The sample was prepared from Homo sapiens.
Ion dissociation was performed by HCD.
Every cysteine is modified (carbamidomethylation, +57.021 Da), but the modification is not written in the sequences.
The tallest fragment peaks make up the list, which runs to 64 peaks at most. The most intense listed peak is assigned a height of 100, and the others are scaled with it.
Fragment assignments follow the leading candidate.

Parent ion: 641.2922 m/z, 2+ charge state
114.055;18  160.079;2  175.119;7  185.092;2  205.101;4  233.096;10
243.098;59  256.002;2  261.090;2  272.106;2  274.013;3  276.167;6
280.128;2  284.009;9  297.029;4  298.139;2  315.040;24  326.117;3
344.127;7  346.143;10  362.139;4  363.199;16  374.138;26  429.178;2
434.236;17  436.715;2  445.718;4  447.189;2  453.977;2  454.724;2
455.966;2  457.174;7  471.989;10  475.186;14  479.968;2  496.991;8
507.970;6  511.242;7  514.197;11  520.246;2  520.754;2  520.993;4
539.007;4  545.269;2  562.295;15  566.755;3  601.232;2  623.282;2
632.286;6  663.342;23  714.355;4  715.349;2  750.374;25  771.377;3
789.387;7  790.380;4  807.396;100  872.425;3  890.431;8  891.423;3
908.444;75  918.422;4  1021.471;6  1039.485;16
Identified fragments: 175.12 (y1 +R) | 276.17 (y2 +T) | 363.20 (y3 +S) | 434.24 (y4 +A) | 562.30 (y5 +Q) | 663.34 (y6 +T) | 750.37 (y7 +S) | 807.40 (y8 +G) | 908.44 (y9 +T) | 454.72 (y9²⁺) | 1039.49 (y10 +M) | 520.25 (y10²⁺) | 114.06 (b1 +(+42.01)-A) | 243.10 (b2 +E) | 374.14 (b3 +M) | 475.19 (b4 +T) | 545.27 (y5-NH3) | 789.39 (y8-H2O) | 890.43 (y9-H2O) | 891.42 (y9-NH3) | 445.72 (y9-H2O²⁺) | 1021.47 (y10-H2O) | 511.24 (y10-H2O²⁺) | 457.17 (b4-H2O) | 514.20 (b5-H2O) | 601.23 (b6-H2O) | 346.14 (a3) | 447.19 (a4) | 632.29 (parent-H2O²⁺) | 205.10 (MT-CO internal) | 233.10 (MT internal) | 261.09 (EM internal) | 344.13 (EMT-H2O internal) | 362.14 (EMT internal)
Call: (+42.01)-AEMTGSTQASTR
Posterior probability: 99%
Other contenders: nothing close
Modifications: acetylation on the N-terminus | Molecular formula: C49H84N16O22S | Monoisotopic mass: 1280.5667 Da | Error: +2.5 ppm | Matched intensity: 81% | Cleavages seen: 11 of 11 | Protein's organism: Homo sapiens | Neutral mass: 1280.570 Da